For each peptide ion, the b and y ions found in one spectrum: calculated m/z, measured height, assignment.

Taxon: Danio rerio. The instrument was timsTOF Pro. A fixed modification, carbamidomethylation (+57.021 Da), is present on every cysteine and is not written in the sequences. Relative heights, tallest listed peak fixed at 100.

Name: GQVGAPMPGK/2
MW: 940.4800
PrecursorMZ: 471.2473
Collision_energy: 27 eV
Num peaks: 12
285.1557 19 b3
301.1870 72 y3
342.1772 5 b4
413.2143 12 b5
432.2275 43 y4
510.2671 7 b6
529.2803 63 y5
600.3174 22 y6
641.3076 6 b7
657.3389 63 y7
756.4073 100 y8
795.3818 16 b9

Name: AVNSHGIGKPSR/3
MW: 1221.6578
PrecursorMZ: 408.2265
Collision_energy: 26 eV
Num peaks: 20
262.1510 20 y2
285.1557 15 b3
329.2057 9 y6++
357.7165 25 y7++
359.2037 46 y3
426.2459 52 y8++
469.7620 32 y9++
481.2643 3 b10++
487.2987 14 y4
509.2467 8 b5
526.7834 34 y10++
544.3202 100 y5
566.2681 18 b6
576.3176 21 y11++
657.4042 57 y6
714.4257 98 y7
851.4846 18 y8
864.4686 13 b9
938.5167 7 y9
1052.5596 12 y10

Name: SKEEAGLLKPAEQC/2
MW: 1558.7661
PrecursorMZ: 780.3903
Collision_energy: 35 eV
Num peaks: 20
307.1071 40 y2
345.1768 37 b3
436.1497 33 y3
474.2195 59 b4
507.1868 23 y4
545.2566 75 b5
602.2780 35 b6
604.2396 100 y5
715.3621 25 b7
732.3345 26 y6
828.4462 42 b8
845.4186 19 y7
956.5411 36 b9
958.5026 8 y8
1015.5241 42 y9
1086.5612 9 y10
1124.6310 32 b11
1215.6038 12 y11
1253.6736 33 b12
1344.6464 8 y12

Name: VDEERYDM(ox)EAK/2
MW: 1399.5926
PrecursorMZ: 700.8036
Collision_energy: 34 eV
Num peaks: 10
215.1026 48 b2
218.1499 42 y2
344.1452 29 b3
347.1925 56 y3
473.1878 68 b4
494.2279 100 y4
609.2549 14 y5
629.2889 47 b5
907.3792 70 b7
1183.4572 14 b9

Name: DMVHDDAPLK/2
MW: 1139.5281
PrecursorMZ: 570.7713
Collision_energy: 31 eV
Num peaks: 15
247.0747 37 b2
260.1969 6 y2
346.1431 15 b3
357.2496 46 y3
428.2867 42 y4
483.2020 39 b4
543.3137 30 y5
598.2290 8 b5
658.3406 100 y6
713.2559 31 b6
784.2930 50 b7
795.3995 78 y7
881.3458 12 b8
894.4680 30 y8
994.4299 18 b9

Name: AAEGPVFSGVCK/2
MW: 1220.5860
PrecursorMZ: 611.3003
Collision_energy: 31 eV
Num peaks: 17
272.1241 21 b3
307.1435 51 y2
329.1456 18 b4
406.2119 24 y3
426.1983 23 b5
463.2333 30 y4
525.2667 22 b6
550.2654 100 y5
672.3351 29 b7
697.3338 99 y6
759.3672 10 b8
796.4022 31 y7
893.4550 16 y8
915.4570 5 b10
950.4764 71 y9
1079.5190 16 y10
1150.5562 30 y11

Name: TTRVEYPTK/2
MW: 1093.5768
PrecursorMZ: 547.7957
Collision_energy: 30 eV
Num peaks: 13
248.1605 14 y2
345.2133 7 y3
359.2037 18 b3
458.2722 10 b4
508.2766 22 y4
587.3148 86 b5
637.3192 8 y5
736.3876 11 y6
750.3781 100 b6
847.4308 9 b7
892.4887 5 y7
948.4785 18 b8
993.5364 2 y8